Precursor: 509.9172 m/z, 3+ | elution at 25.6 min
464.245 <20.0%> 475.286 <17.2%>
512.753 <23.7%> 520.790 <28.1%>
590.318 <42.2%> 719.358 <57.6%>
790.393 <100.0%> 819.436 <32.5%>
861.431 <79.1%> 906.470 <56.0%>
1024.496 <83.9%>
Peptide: FNLEYAAEDEAKK [secure]
Mods: none
Formula: C68H102N16O24
Error: +2.9 ppm
Intensity explained: 75%
Bond coverage: 6 of 12
Ions assigned: 790.393 = y7, 1024.496 = y9, 861.431 = y8, 719.358 = y6, 590.318 = y5, 512.753 = y9++, 475.286 = y4

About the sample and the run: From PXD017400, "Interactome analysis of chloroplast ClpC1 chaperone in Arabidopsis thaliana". Sample source (organism): Arabidopsis thaliana. Proteolysis: trypsin. MS instrument: Q Exactive.